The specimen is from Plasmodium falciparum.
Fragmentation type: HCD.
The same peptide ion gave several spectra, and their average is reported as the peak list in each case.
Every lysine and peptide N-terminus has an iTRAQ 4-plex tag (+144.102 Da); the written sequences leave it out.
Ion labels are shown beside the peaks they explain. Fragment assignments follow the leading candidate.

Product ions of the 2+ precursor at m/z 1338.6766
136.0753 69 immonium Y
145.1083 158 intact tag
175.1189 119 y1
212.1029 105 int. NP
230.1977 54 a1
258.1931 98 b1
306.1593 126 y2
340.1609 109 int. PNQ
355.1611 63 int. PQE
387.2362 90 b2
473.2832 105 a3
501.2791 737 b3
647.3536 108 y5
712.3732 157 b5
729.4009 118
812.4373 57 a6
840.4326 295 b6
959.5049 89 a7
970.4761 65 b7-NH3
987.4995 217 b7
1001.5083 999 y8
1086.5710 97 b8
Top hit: IENPNQFVPLYTDPQEVLEMR
Probability correct: 0.99
Calculated monoisotopic mass: 2675.3387 Da; Explained intensity: 97%; Bonds covered: 11 of 20; Order taken from the database: P4-N5, P9-D13, P14-E16, V17-E19